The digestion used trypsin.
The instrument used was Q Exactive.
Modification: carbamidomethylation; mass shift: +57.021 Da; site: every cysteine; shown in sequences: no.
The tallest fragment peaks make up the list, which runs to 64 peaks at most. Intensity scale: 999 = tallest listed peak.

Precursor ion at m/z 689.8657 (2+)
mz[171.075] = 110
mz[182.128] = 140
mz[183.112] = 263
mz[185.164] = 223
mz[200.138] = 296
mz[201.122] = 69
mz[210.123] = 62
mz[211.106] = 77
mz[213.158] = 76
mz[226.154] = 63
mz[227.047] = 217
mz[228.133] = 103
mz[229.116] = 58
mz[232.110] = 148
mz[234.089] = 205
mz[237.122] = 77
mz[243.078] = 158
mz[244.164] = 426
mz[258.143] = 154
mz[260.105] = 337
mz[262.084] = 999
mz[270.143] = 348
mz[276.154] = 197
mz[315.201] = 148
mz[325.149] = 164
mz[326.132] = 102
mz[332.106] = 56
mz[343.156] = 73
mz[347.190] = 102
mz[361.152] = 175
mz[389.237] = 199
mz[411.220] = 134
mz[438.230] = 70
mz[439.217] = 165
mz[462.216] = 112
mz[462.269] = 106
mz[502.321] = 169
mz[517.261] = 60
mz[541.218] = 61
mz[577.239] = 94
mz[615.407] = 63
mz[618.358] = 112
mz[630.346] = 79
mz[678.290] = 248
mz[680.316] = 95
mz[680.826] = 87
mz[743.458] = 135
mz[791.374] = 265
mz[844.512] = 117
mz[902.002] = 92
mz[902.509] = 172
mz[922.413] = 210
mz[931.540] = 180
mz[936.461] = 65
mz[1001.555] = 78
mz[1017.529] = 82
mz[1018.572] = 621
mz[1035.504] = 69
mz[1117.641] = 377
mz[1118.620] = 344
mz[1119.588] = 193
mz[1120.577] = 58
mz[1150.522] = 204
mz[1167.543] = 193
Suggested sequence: unidentified